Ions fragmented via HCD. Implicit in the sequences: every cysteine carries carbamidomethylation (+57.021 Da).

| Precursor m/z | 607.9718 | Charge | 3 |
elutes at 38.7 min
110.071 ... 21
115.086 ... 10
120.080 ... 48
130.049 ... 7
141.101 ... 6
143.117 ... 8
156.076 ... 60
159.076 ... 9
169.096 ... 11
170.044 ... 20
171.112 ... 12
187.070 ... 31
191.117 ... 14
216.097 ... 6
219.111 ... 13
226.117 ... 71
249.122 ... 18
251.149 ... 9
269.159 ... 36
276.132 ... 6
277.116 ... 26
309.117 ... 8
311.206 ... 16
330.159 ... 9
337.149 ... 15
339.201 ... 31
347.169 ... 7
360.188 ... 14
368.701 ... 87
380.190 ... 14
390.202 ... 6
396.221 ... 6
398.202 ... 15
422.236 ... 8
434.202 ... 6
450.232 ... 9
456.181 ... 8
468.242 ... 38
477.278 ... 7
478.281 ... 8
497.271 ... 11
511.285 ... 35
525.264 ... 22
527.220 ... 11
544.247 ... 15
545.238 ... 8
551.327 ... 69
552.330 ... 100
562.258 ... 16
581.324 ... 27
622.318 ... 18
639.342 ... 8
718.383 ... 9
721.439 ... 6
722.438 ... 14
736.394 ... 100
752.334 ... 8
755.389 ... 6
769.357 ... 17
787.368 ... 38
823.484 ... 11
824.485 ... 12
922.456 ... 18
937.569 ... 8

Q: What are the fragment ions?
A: y1 +H (156.076); y2 +L (269.159); y3 +E (398.202); y4 +L (511.285); y5 +Q (639.342); y6 +P (736.394); y6 2+ (368.701); y8 +GE (922.456); b2 +FA (219.111); b4 +SQ (434.202); b6 +GA (562.258); b9 +PAG (787.368); y2-H2O (251.149); y3-H2O (380.190); y5-NH3 (622.318); y6-H2O (718.383); y6-NH3 2+ (360.188); b6-H2O (544.247); b9-H2O (769.357); a2 (191.117); int. AP-CO (141.101); int. GL-CO (143.117); int. AS (159.076); int. AP (169.096); int. GL (171.112); int. GE (187.070); int. SQ (216.097); int. PQ (226.117); int. PQL (339.201); int. PAGLG (396.221); int. EPQL (468.242); int. PAGLGE (525.264); int. PQLEL (581.324); H immonium (110.071); F immonium (120.080)

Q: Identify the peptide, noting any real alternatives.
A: FASQGAPAGLGEPQLELH (confidence 0.99)

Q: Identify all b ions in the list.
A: b2, b4, b6 and b9.